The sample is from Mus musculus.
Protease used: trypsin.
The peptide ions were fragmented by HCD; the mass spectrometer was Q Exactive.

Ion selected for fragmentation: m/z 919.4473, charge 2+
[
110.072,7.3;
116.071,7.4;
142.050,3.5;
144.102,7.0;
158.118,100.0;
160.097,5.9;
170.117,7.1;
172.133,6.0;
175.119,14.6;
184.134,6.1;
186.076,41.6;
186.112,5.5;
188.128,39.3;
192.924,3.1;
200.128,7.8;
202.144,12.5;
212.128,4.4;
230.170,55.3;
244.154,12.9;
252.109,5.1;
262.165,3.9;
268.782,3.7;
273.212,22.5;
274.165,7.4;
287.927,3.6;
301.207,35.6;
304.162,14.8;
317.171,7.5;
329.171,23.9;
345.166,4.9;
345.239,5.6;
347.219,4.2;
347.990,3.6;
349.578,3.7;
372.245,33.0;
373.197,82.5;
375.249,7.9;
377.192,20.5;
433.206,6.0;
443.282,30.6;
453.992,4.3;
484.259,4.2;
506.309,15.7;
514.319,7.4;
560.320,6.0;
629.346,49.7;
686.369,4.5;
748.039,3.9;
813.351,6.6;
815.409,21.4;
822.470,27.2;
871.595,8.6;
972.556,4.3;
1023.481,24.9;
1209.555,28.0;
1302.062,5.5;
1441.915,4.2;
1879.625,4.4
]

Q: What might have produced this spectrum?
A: [+229.1629]-AAAADGEPLHNEEER [0.99]

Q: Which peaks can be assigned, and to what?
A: [(110.072, "immonium H"), (175.119, "y1"), (230.170, "intact tag"), (273.212, "a1"), (301.207, "b1"), (304.162, "y2"), (372.245, "b2"), (433.206, "y3"), (443.282, "b3"), (514.319, "b4"), (629.346, "b5"), (686.369, "b6"), (813.351, "y6"), (815.409, "b7"), (1023.481, "y8"), (1209.555, "y10")]

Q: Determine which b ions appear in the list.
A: b1, b2, b3, b4, b5, b6 and b7.

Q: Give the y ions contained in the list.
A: y1, y2, y3, y6, y8 and y10.

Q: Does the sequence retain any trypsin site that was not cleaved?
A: No.

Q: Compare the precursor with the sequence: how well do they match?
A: Error -0.3 ppm vs. calculated m/z 919.4475.